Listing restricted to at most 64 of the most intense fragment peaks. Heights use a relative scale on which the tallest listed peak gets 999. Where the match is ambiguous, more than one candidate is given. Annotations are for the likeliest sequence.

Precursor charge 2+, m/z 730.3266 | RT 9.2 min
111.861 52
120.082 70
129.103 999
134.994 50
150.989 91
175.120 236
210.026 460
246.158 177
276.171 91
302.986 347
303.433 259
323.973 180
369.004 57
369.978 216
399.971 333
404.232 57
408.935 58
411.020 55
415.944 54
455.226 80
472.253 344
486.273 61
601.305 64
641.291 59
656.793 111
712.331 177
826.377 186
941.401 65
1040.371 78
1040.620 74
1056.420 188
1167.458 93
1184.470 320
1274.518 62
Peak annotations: y1 (175.120), y5 (641.291), y6 (712.331), y7 (826.377), y8 (941.401), y9 (1056.420), y10 (1184.470), y11(2+) (656.793), b2 (276.171), b3 (404.232), y10-NH3 (1167.458), F immonium (120.082)
Possible identities:
1) FKQDDNATYSDR: 99%
Modifications: none
Mass error: +0.8 ppm
Share of listed intensity explained: 28%
Cleavages seen: 8 of 11
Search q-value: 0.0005
Neutral mass: 1458.639 Da
Residues whose order the peaks leave open: T8-D11

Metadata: The proteins underwent trypsin digestion. Recorded with HCD fragmentation (instrument: Q Exactive HF).